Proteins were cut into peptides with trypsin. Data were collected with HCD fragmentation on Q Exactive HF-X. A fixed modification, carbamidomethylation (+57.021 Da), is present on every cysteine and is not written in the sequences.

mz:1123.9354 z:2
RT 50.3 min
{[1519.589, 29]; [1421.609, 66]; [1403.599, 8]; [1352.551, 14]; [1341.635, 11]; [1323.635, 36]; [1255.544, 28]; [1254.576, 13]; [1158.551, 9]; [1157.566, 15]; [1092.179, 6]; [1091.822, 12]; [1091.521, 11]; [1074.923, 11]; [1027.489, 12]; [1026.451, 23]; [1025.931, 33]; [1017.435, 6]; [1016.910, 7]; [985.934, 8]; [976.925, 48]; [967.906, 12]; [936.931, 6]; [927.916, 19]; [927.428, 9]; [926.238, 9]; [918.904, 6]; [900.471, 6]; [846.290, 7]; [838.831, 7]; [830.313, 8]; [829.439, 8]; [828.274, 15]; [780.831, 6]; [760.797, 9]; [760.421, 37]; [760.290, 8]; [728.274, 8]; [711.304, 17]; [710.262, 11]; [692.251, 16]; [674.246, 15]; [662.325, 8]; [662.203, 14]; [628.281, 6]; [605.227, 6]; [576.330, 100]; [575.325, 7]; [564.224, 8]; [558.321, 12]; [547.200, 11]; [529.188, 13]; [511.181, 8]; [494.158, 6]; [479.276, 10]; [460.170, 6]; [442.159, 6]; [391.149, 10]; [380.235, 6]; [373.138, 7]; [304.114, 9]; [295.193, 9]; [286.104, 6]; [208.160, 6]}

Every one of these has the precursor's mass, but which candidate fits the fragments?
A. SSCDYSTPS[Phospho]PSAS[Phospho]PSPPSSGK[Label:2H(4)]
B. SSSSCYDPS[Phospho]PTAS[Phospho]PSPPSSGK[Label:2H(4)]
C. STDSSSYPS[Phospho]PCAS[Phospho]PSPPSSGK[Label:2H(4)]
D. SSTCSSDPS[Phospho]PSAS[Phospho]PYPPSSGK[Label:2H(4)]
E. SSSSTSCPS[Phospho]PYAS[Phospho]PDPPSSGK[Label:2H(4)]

Option C, STDSSSYPS[Phospho]PCAS[Phospho]PSPPSSGK[Label:2H(4)]. b and y ions with a match: 6 for A, 6 for B, 13 for C, 4 for D and 5 for E.

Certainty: 0.98
Ion assignments: 208.160 = y2, 286.104 = b3-H2O, 295.193 = y3, 304.114 = b3, 373.138 = b4-H2O, 391.149 = b4, 460.170 = b5-H2O, 479.276 = y5, 547.200 = b6-H2O, 558.321 = y6-H2O, 576.330 = y6, 628.281 = y12++, 710.262 = b7-H2O, 711.304 = y14-H3PO4++, 728.274 = b7, 760.290 = y14++, 760.421 = y8, 760.797 = y14++ isotope, 829.439 = y9-H3PO4, 900.471 = y10-H3PO4, 927.428 = y9, 1074.923 = parent-H3PO4++, 1157.566 = y12-H3PO4, 1255.544 = y12, 1421.609 = y14-H3PO4, 1519.589 = y14